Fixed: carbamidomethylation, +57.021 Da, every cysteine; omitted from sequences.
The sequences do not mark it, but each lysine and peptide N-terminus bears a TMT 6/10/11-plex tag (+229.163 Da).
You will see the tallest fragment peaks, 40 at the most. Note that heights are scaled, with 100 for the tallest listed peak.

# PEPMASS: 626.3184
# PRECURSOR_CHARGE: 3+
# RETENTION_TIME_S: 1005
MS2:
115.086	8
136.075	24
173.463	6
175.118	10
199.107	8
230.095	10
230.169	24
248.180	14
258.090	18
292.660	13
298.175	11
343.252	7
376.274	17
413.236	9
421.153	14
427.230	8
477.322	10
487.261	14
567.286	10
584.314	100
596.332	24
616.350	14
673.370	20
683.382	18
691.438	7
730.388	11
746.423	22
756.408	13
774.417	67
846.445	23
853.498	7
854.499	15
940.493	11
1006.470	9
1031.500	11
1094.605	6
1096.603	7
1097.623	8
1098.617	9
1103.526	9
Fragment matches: [(136.075, "immonium Y"), (175.118, "y(1)"), (199.107, "int. TP"), (230.095, "int. PC-CO"), (230.169, "cleaved tag"), (258.090, "int. PC"), (292.660, "y(5)++"), (343.252, "b(1)"), (421.153, "int. PCY"), (487.261, "y(4)"), (567.286, "y(5)-NH3"), (584.314, "y(5)"), (616.350, "b(4)"), (673.370, "b(5)"), (683.382, "y(6)"), (746.423, "a(6)"), (756.408, "b(6)-H2O"), (774.417, "b(6)"), (846.445, "y(7)"), (1006.470, "y(8)"), (1031.500, "b(8)"), (1103.526, "y(9)")]
Candidates, best first: {"IASDGTPCYVPPTNR": "high, 99%"}
Chemical formula: C78[13C]4H130N21[15N]O26S
Backbone bonds with an ion: 10 of 14
From protein: Small conjugating protein ligase-like protein (CTHT_0009500, G0S0C2)
Position in protein: 371-385
Protein's organism: Chaetomium thermophilum
Measured neutral mass: 1875.933 Da
Order not shown by the fragments: A2-D4, P12-N14

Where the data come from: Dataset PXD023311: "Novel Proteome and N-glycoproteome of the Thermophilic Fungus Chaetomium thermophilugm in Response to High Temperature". The sample comes from Thermochaetoides thermophila. Conditions of this sample: strain: CGMCC 3.17990; material: mycelium; medium: CCM medium; time: 3 days growth; temperature: 30, 50 and 55 °C mixed in one TMT set; fraction: 5. Proteins were cut into peptides with trypsin. For these measurements the instrument was Q Exactive Plus and fragmentation was done by HCD.